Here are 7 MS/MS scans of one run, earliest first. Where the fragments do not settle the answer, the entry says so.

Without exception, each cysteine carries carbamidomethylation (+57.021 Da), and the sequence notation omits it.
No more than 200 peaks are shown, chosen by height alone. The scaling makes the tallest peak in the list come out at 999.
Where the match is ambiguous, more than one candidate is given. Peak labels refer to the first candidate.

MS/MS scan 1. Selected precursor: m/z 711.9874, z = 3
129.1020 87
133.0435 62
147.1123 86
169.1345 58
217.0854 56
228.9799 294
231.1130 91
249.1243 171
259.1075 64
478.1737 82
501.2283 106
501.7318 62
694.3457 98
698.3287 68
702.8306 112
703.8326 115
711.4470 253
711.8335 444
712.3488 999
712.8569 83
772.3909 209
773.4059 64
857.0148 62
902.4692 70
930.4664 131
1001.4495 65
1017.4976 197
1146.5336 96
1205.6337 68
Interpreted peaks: -
Top candidate: unknown

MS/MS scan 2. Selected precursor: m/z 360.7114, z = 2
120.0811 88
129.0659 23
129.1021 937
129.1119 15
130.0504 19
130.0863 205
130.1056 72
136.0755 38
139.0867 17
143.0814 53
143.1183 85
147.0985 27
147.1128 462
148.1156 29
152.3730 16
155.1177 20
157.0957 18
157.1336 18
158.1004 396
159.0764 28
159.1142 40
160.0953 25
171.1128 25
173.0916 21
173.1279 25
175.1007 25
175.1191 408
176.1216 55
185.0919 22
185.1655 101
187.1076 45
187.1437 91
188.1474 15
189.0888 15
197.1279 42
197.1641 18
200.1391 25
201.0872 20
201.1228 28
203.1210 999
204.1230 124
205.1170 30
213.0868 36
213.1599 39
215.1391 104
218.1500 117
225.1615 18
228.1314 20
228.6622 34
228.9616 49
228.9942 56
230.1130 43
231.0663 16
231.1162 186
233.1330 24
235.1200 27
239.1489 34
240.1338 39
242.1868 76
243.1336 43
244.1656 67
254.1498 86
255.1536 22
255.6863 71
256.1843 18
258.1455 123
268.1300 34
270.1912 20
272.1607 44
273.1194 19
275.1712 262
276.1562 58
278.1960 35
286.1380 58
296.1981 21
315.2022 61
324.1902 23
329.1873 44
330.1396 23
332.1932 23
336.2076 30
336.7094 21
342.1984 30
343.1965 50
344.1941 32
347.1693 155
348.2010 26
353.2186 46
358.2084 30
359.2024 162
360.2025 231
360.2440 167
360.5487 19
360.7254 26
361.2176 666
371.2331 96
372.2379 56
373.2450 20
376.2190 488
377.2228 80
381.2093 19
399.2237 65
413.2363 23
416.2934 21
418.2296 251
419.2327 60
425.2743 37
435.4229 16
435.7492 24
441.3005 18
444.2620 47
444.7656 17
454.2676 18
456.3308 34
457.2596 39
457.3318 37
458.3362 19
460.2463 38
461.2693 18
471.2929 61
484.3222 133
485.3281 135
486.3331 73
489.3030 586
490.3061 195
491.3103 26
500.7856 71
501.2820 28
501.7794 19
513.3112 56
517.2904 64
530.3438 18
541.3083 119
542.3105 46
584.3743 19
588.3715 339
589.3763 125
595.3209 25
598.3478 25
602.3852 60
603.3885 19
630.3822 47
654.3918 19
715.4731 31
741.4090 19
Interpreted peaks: -
Top candidate: unidentified

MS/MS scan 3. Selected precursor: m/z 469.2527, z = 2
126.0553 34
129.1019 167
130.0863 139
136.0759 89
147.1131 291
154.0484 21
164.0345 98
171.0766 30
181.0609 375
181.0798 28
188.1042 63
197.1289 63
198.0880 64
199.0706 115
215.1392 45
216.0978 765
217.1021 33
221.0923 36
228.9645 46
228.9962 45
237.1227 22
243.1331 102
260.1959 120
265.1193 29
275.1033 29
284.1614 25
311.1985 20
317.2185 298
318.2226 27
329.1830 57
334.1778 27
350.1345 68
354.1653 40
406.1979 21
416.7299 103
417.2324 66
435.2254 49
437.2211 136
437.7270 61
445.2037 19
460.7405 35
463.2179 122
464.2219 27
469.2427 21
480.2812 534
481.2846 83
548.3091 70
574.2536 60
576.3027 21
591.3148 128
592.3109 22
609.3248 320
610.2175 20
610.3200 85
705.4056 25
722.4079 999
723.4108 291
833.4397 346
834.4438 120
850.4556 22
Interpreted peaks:
147.1131	y1+ +K
260.1959	y2+ +L
609.3248	y5+ +YDA
722.4079	y6+ +L
850.4556	y7+ +Q
216.0978	b2+ +SQ
329.1830	b3+ +L
129.1019	y1-H2O+
130.0863	y1-NH3+
591.3148	y5-H2O+
833.4397	y7-NH3+
416.7299	y7-H2O++
198.0880	b2-H2O+
199.0706	b2-NH3+
188.1042	a2+
460.7405	prec-NH3++
350.1345	internal-YDA
463.2179	internal-LYDA
136.0759	imm(Y)
217.1021	b2+ 13C
417.2324	y7-H2O++ 13C
464.2219	internal-LYDA 13C
723.4108	y6+ 13C
834.4438	y7-NH3+ 13C
Top candidate: SQLYDALK
Confidence: highly likely, 90%
Alternative assignments: n/a
Chemical formula: C42H68N10O14 | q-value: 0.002

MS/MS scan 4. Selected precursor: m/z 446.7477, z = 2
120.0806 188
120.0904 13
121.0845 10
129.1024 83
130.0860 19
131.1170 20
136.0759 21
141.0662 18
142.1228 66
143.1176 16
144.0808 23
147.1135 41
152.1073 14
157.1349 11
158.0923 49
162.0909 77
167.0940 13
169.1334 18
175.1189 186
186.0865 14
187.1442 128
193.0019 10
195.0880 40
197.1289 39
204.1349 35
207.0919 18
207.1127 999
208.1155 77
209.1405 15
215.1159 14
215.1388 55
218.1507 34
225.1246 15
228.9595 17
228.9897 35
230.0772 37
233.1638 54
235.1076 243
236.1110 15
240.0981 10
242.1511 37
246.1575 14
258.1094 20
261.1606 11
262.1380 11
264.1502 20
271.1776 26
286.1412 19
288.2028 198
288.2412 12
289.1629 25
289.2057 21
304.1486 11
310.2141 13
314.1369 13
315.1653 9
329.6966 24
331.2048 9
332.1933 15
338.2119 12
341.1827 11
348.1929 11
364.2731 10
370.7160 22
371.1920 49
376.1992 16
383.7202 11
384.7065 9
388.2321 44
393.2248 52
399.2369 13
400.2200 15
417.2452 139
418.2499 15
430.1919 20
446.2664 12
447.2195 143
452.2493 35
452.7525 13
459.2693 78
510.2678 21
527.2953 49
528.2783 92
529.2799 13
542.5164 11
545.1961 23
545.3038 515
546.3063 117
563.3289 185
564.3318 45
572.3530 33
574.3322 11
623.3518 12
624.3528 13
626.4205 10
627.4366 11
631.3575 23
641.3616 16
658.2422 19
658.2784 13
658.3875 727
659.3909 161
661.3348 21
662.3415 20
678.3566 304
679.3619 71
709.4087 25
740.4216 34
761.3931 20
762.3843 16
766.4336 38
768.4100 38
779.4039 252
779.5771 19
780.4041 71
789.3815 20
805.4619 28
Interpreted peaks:
175.1189	y1+ +R
246.1575	y2+ +A
393.2248	y3+ +F
563.3289	y5+ +GL
678.3566	y6+ +D
779.4039	y7+ +T
215.1388	b2+ +IT
158.0923	y1-NH3+
376.1992	y3-NH3+
661.3348	y6-NH3+
761.3931	y7-H2O+
762.3843	y7-NH3+
197.1289	b2-H2O+
187.1442	a2+
286.1412	internal-DGL
120.0806	imm(F)
121.0845	imm(F) 13C
564.3318	y5+ 13C
679.3619	y6+ 13C
780.4041	y7+ 13C
Top candidate: ITDGLFAR
Confidence: highly likely, 90%
Alternative assignments: n/a
Chemical formula: C40H65N11O12 | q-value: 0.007

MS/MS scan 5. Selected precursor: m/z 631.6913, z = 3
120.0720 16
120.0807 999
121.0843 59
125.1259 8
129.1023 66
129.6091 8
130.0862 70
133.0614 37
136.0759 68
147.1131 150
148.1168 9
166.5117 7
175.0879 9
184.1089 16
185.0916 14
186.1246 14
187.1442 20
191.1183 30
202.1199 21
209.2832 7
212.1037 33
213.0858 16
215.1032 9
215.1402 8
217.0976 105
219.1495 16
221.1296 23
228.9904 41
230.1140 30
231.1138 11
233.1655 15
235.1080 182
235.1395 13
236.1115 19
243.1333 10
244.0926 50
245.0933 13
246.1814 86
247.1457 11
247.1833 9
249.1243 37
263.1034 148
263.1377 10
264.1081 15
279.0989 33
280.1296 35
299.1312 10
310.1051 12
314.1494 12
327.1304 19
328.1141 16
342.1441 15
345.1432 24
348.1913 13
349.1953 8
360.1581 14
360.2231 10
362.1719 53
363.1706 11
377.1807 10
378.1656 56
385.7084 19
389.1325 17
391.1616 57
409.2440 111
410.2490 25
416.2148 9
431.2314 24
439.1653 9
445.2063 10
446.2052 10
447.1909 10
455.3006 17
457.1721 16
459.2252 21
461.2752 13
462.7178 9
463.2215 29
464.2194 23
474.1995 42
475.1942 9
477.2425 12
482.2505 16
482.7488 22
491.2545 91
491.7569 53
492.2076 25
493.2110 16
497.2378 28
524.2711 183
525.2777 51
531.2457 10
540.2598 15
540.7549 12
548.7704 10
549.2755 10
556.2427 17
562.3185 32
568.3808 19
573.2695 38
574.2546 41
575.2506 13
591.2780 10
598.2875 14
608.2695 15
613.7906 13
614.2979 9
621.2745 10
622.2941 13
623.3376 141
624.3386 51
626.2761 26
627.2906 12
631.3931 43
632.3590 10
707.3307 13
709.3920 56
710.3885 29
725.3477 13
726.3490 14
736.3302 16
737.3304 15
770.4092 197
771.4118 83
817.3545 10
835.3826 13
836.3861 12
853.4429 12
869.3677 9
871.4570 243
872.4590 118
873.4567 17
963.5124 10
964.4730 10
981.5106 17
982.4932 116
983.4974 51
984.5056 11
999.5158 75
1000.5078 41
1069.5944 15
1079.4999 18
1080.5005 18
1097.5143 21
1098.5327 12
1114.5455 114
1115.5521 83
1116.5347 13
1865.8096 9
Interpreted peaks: -
Top candidate: not identified
Some peaks fit a peptide that may have been co-isolated: FDQTFVDYVK, 2+, precursor 631.31. Ions: y1+ 147.1131, y2+ 246.1814, b2+ 263.1034, b3+ 391.1616, y3+ 409.2440, b4+ 492.2076, y4+ 524.2711, y5+ 623.3376, y6+ 770.4092, y7+ 871.4570, y8+ 999.5158, y9+ 1114.5455

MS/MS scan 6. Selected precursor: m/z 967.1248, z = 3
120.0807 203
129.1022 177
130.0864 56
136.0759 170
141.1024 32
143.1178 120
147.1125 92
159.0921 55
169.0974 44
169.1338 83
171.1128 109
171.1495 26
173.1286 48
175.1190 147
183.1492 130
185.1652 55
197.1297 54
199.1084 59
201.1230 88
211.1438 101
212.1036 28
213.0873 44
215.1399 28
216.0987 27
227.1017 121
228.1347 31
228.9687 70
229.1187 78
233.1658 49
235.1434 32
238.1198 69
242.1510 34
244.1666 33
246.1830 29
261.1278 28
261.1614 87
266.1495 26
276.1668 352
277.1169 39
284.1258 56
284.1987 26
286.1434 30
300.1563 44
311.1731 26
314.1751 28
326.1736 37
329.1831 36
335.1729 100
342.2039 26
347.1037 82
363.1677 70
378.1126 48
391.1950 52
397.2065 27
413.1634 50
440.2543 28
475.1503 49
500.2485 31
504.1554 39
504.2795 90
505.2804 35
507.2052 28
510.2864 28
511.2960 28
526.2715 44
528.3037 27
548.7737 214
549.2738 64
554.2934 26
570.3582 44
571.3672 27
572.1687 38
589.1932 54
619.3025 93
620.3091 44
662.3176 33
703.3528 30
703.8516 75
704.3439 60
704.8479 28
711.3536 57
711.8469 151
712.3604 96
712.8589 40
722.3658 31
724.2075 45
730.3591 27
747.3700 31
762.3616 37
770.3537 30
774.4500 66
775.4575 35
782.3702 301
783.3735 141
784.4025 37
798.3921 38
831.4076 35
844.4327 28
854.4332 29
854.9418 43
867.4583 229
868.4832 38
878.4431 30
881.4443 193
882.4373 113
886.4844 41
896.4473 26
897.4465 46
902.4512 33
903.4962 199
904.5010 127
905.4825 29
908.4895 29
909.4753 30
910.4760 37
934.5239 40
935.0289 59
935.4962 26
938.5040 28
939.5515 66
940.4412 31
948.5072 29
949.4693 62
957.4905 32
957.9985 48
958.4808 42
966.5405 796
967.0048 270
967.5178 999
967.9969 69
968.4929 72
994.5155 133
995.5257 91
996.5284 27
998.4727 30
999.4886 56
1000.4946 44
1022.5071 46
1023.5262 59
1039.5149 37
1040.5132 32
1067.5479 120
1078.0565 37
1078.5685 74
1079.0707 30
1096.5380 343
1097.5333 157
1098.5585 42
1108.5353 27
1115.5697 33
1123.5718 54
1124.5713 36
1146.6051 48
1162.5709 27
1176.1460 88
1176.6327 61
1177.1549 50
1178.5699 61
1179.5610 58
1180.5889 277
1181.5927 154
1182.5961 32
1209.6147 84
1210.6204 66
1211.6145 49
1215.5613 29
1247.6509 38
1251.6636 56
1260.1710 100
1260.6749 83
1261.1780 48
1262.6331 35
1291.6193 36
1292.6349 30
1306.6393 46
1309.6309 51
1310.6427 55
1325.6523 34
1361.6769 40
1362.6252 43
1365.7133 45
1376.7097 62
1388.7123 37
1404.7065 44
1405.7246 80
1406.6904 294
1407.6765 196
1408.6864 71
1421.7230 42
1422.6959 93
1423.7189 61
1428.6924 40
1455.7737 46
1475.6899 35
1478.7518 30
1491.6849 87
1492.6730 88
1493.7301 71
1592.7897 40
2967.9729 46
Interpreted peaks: -
Top candidate: unidentified

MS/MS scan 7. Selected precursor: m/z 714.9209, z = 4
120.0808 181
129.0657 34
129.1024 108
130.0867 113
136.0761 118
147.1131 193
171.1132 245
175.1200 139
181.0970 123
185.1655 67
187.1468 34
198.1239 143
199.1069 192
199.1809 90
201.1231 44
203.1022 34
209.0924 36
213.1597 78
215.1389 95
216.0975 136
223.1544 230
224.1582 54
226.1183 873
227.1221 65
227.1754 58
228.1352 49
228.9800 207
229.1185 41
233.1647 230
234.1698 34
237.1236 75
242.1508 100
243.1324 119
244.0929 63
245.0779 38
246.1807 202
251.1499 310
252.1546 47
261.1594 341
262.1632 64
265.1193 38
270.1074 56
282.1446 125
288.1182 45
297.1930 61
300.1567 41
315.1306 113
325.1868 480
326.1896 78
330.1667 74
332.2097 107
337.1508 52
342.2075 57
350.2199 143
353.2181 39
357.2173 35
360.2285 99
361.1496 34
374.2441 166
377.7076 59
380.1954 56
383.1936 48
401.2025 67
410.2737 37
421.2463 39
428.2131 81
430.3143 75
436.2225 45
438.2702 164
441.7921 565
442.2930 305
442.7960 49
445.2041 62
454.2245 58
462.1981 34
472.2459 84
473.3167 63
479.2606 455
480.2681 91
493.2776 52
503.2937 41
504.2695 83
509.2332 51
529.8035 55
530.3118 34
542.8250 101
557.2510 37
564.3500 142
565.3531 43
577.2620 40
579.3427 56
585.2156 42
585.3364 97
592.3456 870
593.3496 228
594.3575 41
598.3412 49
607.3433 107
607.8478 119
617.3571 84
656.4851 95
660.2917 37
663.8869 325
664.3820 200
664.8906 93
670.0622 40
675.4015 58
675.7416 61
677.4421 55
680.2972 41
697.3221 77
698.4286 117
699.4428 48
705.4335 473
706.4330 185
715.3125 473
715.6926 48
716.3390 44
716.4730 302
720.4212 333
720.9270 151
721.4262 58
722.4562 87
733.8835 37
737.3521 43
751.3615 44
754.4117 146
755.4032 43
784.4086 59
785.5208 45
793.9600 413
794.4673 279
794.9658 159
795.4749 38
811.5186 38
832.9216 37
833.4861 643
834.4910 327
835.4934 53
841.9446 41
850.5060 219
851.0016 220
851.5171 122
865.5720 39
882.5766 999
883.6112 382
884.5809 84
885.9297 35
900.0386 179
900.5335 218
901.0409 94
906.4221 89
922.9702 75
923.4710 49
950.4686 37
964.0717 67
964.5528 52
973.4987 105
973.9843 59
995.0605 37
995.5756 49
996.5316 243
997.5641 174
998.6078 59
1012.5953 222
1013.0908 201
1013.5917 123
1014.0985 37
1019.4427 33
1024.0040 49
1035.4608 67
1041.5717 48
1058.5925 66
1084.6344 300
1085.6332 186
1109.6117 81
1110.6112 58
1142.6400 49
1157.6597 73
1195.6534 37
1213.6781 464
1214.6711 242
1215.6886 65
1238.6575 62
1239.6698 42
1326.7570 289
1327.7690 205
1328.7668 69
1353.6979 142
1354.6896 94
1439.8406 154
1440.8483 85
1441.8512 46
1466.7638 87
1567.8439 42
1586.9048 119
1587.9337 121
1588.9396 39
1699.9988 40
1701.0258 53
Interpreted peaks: -
Top candidate: no confident match

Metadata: Peptides were produced with trypsin as the protease. Instrument used: Orbitrap Exploris 480. Fragmentation used: HCD.